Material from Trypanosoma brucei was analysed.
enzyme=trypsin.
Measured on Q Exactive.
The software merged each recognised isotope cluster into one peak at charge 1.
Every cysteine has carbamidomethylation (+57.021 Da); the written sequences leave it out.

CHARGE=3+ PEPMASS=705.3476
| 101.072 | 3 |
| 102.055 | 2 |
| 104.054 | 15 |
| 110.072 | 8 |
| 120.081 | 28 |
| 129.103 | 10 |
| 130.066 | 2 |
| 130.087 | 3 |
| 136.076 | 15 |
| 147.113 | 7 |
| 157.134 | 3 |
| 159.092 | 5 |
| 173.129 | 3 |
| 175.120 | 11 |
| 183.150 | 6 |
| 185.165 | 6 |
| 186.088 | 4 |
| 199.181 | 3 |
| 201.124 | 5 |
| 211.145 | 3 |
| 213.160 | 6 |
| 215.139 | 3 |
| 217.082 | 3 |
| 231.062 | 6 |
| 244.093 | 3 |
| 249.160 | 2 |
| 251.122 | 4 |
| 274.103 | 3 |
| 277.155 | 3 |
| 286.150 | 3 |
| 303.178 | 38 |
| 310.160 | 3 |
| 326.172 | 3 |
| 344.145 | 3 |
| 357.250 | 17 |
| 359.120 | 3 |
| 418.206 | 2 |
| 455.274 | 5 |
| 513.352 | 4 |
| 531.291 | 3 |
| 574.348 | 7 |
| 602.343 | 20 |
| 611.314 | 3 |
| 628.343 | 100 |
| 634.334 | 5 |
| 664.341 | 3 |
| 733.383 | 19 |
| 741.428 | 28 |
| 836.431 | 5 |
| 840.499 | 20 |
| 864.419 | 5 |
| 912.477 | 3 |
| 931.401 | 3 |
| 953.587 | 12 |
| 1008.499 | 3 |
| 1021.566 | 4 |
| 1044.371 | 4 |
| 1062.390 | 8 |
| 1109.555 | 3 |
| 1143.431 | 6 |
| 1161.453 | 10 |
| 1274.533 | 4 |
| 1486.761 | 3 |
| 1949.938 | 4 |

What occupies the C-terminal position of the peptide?
It is arginine (R).

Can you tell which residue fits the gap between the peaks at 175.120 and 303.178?
The residue mass of glutamine (Q) is 128.059, which matches the gap of 128.058.

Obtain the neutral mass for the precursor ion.
Result 2113.021 Da; calc: (m/z − 1.00728) × 3.

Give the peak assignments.
175.12  y1 +R
303.18  y2 +Q
418.21  y3 +D
531.29  y4 +L
628.34  y5 +P
741.43  y6 +I
840.50  y7 +V
953.59  y8 +L
231.06  b2 +DD
344.15  b3 +L
1062.39  b11
1161.45  b12 +V
1274.53  b13 +L
286.15  y2-NH3
611.31  y5-NH3
1044.37  b11-H2O
183.15  int IP-CO
185.17  int VL-CO
211.15  int IP
213.16  int VL
217.08  int ES
244.09  int DQ
274.10  int GES
326.17  int PLD
101.07  immonium Q
102.06  immonium E

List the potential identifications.
DDLGGESDDTGVLVIPLDQR
Match probability: 0.99
Close rivals: none

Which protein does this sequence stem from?
Sodium stibogluconate resistance protein (Tb07.27E10.660, Q57ZF5), residues 99 to 118.

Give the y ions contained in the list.
y1, y2, y3, y4, y5, y6, y7 and y8.